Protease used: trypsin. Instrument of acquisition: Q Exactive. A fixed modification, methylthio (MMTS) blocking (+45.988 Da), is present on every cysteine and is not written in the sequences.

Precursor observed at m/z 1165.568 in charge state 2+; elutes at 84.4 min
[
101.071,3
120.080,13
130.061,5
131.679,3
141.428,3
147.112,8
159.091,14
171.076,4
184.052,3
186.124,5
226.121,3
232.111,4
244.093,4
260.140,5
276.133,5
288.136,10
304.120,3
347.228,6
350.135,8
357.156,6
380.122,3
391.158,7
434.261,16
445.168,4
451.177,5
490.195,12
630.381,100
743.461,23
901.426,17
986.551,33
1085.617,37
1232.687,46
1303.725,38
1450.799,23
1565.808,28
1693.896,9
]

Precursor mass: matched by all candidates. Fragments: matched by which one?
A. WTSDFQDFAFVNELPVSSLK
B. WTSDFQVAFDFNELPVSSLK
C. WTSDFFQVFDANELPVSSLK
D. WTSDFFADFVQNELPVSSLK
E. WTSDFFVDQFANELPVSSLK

Choice A (WTSDFQDFAFVNELPVSSLK). Matched b and y ions: 14 for A, 10 for B, 9 for C, 9 for D and 9 for E.

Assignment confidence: near certain, 99%
Peak assignments: 101.071 = Q immonium; 120.080 = F immonium; 147.112 = y1; 159.091 = W immonium; 244.093 = QD internal; 260.140 = a2; 276.133 = FQ internal; 288.136 = b2; 347.228 = y3; 350.135 = SDF internal; 357.156 = b3-H2O; 391.158 = DFQ internal; 434.261 = y4; 490.195 = b4; 630.381 = y6; 743.461 = y7; 986.551 = y9; 1085.617 = y10; 1232.687 = y11; 1303.725 = y12; 1450.799 = y13; 1565.808 = y14; 1693.896 = y15